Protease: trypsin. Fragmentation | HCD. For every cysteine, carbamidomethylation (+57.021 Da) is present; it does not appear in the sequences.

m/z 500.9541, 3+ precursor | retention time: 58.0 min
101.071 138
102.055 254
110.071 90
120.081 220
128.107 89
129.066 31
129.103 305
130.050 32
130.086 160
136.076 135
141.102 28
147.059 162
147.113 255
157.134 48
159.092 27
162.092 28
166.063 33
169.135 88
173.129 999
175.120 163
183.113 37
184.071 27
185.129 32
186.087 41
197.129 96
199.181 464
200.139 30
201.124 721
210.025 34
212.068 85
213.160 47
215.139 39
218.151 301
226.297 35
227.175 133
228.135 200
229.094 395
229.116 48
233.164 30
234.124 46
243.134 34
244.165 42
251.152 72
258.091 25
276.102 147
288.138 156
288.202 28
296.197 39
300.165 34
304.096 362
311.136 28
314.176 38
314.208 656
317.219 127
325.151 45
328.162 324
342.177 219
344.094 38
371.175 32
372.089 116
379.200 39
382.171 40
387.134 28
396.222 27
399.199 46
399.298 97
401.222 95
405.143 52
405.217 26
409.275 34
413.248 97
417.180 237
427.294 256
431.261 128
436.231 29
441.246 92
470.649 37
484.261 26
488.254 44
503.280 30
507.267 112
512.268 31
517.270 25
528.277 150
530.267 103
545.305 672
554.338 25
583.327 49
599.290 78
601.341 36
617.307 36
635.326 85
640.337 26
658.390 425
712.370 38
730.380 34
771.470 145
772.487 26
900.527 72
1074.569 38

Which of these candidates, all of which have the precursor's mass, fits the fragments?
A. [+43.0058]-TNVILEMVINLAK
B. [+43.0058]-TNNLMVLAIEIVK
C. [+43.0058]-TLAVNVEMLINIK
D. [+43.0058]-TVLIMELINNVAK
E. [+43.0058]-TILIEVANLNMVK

D, which is [+43.0058]-TVLIMELINNVAK. Compare the matched b and y ions: 2 for A, 1 for B, 2 for C, 9 for D and 1 for E.

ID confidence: confident, 98%
Peak labels: 201.12: y2-17, 545.31: y5, 658.39: y6, 328.16: NNV internal, 129.10: y1-18, 218.15: y2, 147.11: y1, 102.06: imm. E, 342.18: INN internal, 130.09: y1-17, 528.28: y5-17, 771.47: y7, 431.26: y4, 317.22: y3, 413.25: y4-18, 441.25: INNV internal, 583.33: b5-18, 399.20: NNVA internal, 712.37: b6-18, 601.34: b5, 730.38: b6, 200.14: y2-18